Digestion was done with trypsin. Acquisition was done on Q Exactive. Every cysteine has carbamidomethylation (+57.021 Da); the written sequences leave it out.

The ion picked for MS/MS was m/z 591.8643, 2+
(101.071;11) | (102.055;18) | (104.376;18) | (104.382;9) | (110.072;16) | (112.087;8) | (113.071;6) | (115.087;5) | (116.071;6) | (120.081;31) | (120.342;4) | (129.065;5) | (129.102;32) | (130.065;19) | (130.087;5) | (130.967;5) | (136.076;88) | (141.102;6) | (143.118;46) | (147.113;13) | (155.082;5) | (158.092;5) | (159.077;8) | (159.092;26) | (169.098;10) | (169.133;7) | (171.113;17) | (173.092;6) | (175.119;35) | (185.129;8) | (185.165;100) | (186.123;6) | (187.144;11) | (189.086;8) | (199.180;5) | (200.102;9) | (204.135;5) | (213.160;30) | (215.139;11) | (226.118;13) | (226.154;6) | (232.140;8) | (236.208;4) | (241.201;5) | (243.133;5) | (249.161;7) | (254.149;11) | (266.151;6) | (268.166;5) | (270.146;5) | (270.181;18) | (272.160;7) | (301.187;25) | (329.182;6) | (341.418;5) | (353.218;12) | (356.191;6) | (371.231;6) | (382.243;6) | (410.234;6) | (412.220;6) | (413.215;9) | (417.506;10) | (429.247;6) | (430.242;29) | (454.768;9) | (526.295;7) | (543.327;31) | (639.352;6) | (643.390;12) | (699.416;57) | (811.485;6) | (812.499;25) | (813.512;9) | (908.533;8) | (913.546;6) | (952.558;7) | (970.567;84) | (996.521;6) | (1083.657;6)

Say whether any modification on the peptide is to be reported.
Negative.

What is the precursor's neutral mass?
The neutral mass is 1181.714 Da, from (m/z − 1.00728) × 2.

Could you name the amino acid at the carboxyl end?
The residue is arginine (R).

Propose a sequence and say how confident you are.
VIGTLGVIGPTR
Est. probability: 99%

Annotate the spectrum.
112.087 (imm. R-NH3), 143.118 (int. IG-CO), 155.082 (int. GP), 158.092 (y1-NH3), 159.077 (int. GT), 171.113 (int. IG), 175.119 (y1), 185.165 (a2), 187.144 (int. TL-CO), 213.160 (b2), 215.139 (int. TL), 254.149 (int. IGT-H2O), 268.166 (int. IGP), 270.181 (b3), 272.160 (int. IGT), 329.182 (int. GTLG), 353.218 (b4-H2O), 356.191 (y3-NH3), 371.231 (b4), 413.215 (y4-NH3), 430.242 (y4), 526.295 (y5-NH3), 543.327 (y5), 699.416 (y7), 812.499 (y8), 913.546 (y9), 952.558 (y10-H2O), 970.567 (y10), 1083.657 (y11)

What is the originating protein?
Heat-inducible transcription repressor HrcA (hrcA, Q7WGH9), residues 298 to 309.

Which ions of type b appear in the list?
b2, b3 and b4.

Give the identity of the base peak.
Ion a2 is the peak at m/z 185.165: the first 2 residues (VI), charge 1+, minus CO.

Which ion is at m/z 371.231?
Ion b4 is the peak at m/z 371.231: the first 4 residues (VIGT), charge 1+.